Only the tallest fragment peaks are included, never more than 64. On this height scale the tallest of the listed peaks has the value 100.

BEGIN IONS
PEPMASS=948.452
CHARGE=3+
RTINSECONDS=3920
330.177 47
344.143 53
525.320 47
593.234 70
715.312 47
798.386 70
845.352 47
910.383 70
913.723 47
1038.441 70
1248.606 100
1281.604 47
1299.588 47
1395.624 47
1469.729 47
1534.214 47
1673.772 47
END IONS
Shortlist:
  VFTFSVGQHNYDVTPLQWMAC[Carbamidomethyl]TNK (60%)
Neutral mass: 2842.334 Da
Fragment matches:
m/z 910.38: y7
m/z 1038.44: y8
m/z 1395.62: b12
m/z 798.39: b14^2
m/z 330.18: b3-H2O

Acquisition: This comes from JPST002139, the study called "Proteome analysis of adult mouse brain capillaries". The sample was prepared from Mus musculus. The study sets up a method to isolate brain capillaries from a single mouse brain for proteomic analysis of the blood-brain barrier. This deposit holds the adult mouse data: brain capillary fractions and whole brain lysates, later compared with neonatal capillary fractions. The peptides result from digestion with trypsin. Data acquired on TripleTOF 5600.